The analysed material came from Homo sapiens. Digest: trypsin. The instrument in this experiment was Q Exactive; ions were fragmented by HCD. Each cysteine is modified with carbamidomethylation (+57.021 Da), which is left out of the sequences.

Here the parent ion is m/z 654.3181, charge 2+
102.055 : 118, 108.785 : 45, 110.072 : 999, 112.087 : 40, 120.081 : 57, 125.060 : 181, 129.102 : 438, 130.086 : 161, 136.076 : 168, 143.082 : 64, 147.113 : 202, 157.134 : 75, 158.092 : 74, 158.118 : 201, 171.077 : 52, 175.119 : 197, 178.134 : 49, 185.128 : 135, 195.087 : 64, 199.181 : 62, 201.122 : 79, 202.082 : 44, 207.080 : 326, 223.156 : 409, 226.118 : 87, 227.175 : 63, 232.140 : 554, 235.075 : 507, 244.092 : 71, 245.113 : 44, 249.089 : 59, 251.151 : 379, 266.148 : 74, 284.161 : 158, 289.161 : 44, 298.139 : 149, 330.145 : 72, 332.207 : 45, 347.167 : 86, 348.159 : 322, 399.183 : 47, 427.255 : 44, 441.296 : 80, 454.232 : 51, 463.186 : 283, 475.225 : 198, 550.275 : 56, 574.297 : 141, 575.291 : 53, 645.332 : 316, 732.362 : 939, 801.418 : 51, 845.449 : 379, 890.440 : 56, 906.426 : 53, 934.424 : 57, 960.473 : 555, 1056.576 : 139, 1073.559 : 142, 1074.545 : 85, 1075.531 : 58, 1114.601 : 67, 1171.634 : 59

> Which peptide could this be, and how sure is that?
M[Oxidation]SLDISAVQDGR
Estimated confidence: 99%
Close rivals: none in contention

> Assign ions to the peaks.
m/z 732.362: y7
m/z 960.473: y9
m/z 232.140: y2
m/z 235.075: b2
m/z 845.449: y8
m/z 207.080: a2
m/z 348.159: b3
m/z 645.332: y6
m/z 463.186: b4
m/z 475.225: y4
m/z 175.119: y1
m/z 284.161: b3-CH4SO
m/z 1073.559: y10
m/z 574.297: y5
m/z 347.167: y3
m/z 201.122: internal SL
m/z 158.092: y1-NH3
m/z 330.145: b3-H2O
m/z 244.092: internal QD
m/z 171.077: b2-CH4SO
m/z 112.087: immonium R-NH3

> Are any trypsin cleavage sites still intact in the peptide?
None were missed.

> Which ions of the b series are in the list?
b2, b3 and b4.

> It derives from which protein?
DNA topoisomerase 2-binding protein 1 (TOPBP1, Q92547), residues 997 to 1008.

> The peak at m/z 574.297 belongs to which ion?
The signal at m/z 574.297 corresponds to y5, namely the last 5 residues (VQDGR), charge 1+.